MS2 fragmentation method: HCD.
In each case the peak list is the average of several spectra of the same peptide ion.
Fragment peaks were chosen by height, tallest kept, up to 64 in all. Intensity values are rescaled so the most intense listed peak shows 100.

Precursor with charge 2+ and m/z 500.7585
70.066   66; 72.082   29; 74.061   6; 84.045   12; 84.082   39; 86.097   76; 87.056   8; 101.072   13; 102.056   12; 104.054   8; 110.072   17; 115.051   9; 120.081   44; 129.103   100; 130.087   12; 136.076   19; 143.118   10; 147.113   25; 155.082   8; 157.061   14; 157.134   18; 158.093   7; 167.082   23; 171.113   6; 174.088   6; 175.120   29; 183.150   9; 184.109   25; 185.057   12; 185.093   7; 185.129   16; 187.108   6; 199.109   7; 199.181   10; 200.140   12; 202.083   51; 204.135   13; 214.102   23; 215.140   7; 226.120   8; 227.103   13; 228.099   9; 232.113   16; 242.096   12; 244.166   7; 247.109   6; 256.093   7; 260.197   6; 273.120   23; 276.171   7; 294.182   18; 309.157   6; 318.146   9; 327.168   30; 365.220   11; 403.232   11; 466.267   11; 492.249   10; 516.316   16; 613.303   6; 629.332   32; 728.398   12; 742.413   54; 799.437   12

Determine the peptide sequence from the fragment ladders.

Neutral precursor mass: 999.502 Da, from m/z 500.7585 at charge 2+.

From a start of water plus a proton (19.018), the y ions read from the C-terminal end:
y1 147.113: +128.095 = K
y2 294.182: +147.069 = F
y3 365.220: +71.038 = A
y4 466.267: +101.047 = T
y5 629.332: +163.065 = Y
y6 728.398: +99.066 = V
y7 799.437: +71.039 = A
From the final y ion to the full peptide (MH+): 201.07 = tentatively N + S, order unknown

b series | from N-terminus | start H+ (1.007):
b2 202.083: +201.076 = tentatively N + S, order unknown
b3 273.120: +71.037 = A

From these steps alone: <gap 201.076>AVYTAFK.

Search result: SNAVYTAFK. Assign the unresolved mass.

SN accounts for the 201.076 gap (calc. 201.075).
The whole peptide comes to 999.503 Da, against 999.502 measured.

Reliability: 99%
Ion assignments:
- y1-H2O, 129.103
- b2, 202.083
- immonium F, 120.081
- immonium K-NH3, 84.082
- y5, 629.332
- immonium V, 72.082
- y1, 147.113
- b3, 273.120
- immonium Y, 136.076
- y2, 294.182
- y1-NH3, 130.087
- y7, 799.437
- y6, 728.398
- b2-NH3, 185.057
- y4, 466.267
- y3, 365.220
- p-NH3^2+, 492.249
- immonium N, 87.056
- y2-H2O, 276.171
- b3-NH3, 256.093
- immonium T, 74.061
- a2, 174.088